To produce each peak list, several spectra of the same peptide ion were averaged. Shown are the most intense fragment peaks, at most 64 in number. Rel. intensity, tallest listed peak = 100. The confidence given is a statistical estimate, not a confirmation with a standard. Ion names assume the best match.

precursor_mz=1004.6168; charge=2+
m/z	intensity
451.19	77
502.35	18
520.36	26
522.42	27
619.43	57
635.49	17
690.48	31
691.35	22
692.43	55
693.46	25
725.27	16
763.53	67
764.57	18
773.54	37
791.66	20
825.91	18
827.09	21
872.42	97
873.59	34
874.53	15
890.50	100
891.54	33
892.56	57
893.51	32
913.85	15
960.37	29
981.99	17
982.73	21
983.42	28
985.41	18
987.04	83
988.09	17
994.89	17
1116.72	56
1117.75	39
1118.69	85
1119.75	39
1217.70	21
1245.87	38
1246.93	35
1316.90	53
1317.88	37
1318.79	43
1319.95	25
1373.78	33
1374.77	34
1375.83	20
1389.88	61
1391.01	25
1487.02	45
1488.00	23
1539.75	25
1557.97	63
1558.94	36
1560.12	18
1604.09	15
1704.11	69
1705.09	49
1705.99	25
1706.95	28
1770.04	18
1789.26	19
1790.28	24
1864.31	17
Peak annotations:
522.42	y2 +AK[+304.2054]
635.49	y3 +L
692.43	y4 +G
763.53	y5 +A
892.56	y6 +E
1118.69	y8 +LL
1217.70	y9 +V
1318.79	y10 +T
1389.88	y11 +A
520.36	b2 +[+304.2054]-TN
619.43	b3 +V
690.48	b4 +A
791.66	b5 +T
890.50	b6 +V
1116.72	b8 +LL
1245.87	b9 +E
1316.90	b10 +A
1373.78	b11 +G
1487.02	b12 +L
1557.97	b13 +A
502.35	b2-H2O
773.54	b5-H2O
693.46	y4 isotope
764.57	y5 isotope
891.54	b6 isotope
893.51	y6 isotope
1117.75	b8 isotope
1119.75	y8 isotope
1246.93	b9 isotope
1317.88	b10 isotope
1319.95	y10 isotope
1374.77	b11 isotope
1391.01	y11 isotope
1488.00	b12 isotope
1558.94	b13 isotope
Interpretation: [+304.2054]-TNVATVLLEAGLAK[+304.2054]
P(correct): 99%
Alternative assignments: n/a
Molecular formula: C76[13C]14H158N22[15N]2O26; Monoisotopic mass: 2007.2189 Da; Bond coverage: 11 of 13; Residues the ladder does not order: T1-N2

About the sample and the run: The sample comes from Arabidopsis thaliana. Fragmented using CID. The fragment scans are low resolution (about ±0.5 m/z).